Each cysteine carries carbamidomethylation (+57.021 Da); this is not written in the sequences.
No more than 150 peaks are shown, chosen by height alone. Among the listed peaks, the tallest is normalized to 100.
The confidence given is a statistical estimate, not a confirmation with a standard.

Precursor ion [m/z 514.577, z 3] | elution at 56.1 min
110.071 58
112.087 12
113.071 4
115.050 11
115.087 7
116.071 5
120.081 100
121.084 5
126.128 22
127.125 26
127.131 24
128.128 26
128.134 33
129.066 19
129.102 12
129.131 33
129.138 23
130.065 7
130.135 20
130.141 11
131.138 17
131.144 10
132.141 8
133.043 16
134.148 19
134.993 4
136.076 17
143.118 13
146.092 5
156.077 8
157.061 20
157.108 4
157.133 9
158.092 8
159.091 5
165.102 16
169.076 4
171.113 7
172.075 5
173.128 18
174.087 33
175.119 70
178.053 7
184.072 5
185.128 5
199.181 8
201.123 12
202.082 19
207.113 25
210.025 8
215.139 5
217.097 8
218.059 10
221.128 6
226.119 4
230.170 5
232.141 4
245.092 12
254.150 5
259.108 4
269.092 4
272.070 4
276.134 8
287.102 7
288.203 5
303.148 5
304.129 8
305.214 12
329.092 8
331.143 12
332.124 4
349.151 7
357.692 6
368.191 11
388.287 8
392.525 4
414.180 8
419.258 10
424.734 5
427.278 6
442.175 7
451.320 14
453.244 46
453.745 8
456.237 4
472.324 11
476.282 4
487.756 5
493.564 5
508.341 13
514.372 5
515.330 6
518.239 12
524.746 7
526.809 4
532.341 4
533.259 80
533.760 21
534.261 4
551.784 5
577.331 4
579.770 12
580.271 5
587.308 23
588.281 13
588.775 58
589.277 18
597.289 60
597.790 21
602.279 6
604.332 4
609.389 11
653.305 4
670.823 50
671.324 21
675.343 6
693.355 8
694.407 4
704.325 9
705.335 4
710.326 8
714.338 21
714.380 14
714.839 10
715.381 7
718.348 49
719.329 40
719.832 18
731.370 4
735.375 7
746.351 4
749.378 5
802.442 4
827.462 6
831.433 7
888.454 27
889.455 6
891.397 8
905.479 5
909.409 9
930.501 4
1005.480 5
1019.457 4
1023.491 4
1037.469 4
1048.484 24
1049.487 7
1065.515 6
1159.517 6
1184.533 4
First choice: NSFQCGIMCLRR - 0.99
Share of listed intensity explained: 47%
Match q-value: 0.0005
From protein: Liprin-alpha 1 (Ppfia1, B8QI33)
Taxon: Mus musculus
Stretches of unproven order: C9-R11
What each peak is:
112.087 R-17 immonium
120.081 F immonium
121.084 F immonium isotope
133.043 C(cam) immonium
143.118 internal GI-28
157.108 y1-18
158.092 y1-17
171.113 internal GI
174.087 a2
175.119 y1
184.072 b2-18
202.082 b2
218.059 internal CG
276.134 internal FQ
331.143 b3-18
332.124 b3-17
349.151 b3
368.191 y5^2
424.734 y6^2
427.278 y3-17
453.244 y7^2
453.745 y7^2 isotope
524.746 y8-17^2
533.259 y8^2
533.760 y8^2 isotope
534.261 y8^2 2nd isotope
587.308 y4-17
588.775 y9-17^2
589.277 y9-17^2 isotope
597.289 y9^2
597.790 y9^2 isotope
604.332 y4
670.823 y10^2
671.324 y10^2 isotope
714.338 y11^2
714.839 y11^2 isotope
718.348 y5-17
735.375 y5
831.433 y6-17
888.454 y7-17
889.455 y7-17 isotope
905.479 y7
1048.484 y8-17
1049.487 y8-17 isotope
1065.515 y8

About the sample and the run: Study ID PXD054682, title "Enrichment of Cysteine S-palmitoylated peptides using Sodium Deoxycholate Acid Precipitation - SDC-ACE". Species listed for the study: Acyrthosiphon pisum and Mus musculus. Experimental condition: material: tissue membrane protein fraction (pooled TMT mix of six tissues); tmt channels: kidney, heart, brain, liver, brown adipose tissue, white adipose tissue (2 replicates each), tissue mixture; extract: SDC-ACE enriched de-palmitoylated peptides; method: TMTpro labelling, high pH RP fractionation, Orbitrap Exploris 480, HCD; fraction: high pH fraction 03. Protease for the digest: trypsin. The peptide ions were fragmented by HCD.